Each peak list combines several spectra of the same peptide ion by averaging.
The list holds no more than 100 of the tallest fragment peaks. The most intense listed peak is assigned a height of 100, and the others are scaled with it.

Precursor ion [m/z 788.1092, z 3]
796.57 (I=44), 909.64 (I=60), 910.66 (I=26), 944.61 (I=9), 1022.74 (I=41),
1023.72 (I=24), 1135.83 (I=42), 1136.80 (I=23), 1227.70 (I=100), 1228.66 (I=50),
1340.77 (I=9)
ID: KGGLNVGAVLILPEGFELAPPDR - 60%
What each peak is: 796.57 (b9), 909.64 (b10), 910.66 (b10 iso1), 944.61 (y8), 1022.74 (b11), 1023.72 (b11 iso1), 1135.83 (b12), 1136.80 (b12 iso1), 1227.70 (y11), 1228.66 (y11 iso1), 1340.77 (y12)

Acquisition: Sampled organism(s): Zea mays. Peptides were fragmented with HCD. The fragment scans are low resolution (about ±0.5 m/z).